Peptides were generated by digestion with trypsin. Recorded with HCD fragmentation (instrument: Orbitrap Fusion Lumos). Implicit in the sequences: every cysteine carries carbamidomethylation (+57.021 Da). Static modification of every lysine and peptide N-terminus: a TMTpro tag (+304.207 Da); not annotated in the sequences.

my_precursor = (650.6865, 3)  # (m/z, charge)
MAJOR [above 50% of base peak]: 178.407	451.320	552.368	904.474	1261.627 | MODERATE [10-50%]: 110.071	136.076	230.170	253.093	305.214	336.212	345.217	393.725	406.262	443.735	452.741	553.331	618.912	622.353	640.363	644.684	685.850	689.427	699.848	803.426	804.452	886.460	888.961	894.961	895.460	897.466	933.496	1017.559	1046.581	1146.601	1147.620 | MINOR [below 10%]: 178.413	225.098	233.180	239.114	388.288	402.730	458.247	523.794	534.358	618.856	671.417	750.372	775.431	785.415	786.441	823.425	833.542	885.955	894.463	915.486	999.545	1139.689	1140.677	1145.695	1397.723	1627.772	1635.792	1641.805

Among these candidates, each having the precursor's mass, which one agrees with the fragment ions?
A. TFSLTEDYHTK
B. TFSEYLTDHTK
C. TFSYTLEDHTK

C

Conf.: 0.99
Matched peaks: 451.320 = y1+; 552.368 = y2+; 689.427 = y3+; 345.217 = y3++; 804.452 = y4+; 402.730 = y4++; 933.496 = y5+; 1046.581 = y6+; 523.794 = y6++; 1147.620 = y7+; 1397.723 = y9+; 406.262 = b1+; 553.331 = b2+; 640.363 = b3+; 803.426 = b4+; 904.474 = b5+; 1017.559 = b6+; 1146.601 = b7+; 1261.627 = b8+; 699.848 = b9++; 750.372 = b10++; 534.358 = y2-H2O+; 671.417 = y3-H2O+; 336.212 = y3-H2O++; 786.441 = y4-H2O+; 393.725 = y4-H2O++; 915.486 = y5-H2O+; 458.247 = y5-H2O++; 622.353 = b3-H2O+; 785.415 = b4-H2O+; 886.460 = b5-H2O+; 999.545 = b6-H2O+; 775.431 = a4+; 644.684 = p-H2O+++; 225.098 = int DH-CO; 239.114 = int HT; 253.093 = int DH; 110.071 = Imm-H; 136.076 = Imm-Y; 305.214 = intact tag